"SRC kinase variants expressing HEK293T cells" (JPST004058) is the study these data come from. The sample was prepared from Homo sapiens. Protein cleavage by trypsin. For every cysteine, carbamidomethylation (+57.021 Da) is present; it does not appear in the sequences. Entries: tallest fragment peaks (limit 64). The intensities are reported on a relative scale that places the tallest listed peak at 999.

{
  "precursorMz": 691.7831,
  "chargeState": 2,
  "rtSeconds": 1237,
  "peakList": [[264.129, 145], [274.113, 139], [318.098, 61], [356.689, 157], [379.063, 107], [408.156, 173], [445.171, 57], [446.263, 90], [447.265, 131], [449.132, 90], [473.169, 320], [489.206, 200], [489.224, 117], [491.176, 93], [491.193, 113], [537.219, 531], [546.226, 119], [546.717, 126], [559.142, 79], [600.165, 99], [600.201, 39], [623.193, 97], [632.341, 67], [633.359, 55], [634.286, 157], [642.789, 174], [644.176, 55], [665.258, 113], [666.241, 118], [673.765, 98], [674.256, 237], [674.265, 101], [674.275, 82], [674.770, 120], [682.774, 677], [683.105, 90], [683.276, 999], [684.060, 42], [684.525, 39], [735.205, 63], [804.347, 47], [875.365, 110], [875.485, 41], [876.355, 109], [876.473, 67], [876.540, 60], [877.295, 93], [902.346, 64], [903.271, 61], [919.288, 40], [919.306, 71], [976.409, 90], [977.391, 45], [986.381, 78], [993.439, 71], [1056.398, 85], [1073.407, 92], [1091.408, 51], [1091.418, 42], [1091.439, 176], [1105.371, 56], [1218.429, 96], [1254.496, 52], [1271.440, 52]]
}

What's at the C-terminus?
K, lysine.

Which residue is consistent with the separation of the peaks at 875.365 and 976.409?
Between the peaks lies a gap of 101.044, matching threonine (T), for which the residue mass is 101.048.

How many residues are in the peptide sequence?
Number of residues: 11.

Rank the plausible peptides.
1) QYDTY[Phospho]GEEGLK, 0.99

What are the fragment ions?
* 446.263 = y4
* 491.176 = b4-17
* 537.219 = y9-18^2+
* 546.226 = y9^2+
* 632.341 = y6
* 642.789 = precursor-98^2+
* 682.774 = precursor-18^2+
* 683.276 = precursor-17^2+
* 875.365 = y7
* 919.288 = b7-18
* 976.409 = y8
* 1091.439 = y9
* 1105.371 = b9-18
* 1218.429 = b10-18
* 1254.496 = y10

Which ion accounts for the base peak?
The ion precursor-17^2+ accounts for m/z 683.276: the whole peptide after loss of ammonia.

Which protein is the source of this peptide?
DnaJ homolog subfamily B member 11 (DNAJB11, Q9UBS4), residues 85 to 95.

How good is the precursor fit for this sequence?
Referenced to the computed m/z of 691.7792, the error is +5.6 ppm.

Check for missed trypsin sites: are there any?
The peptide contains none.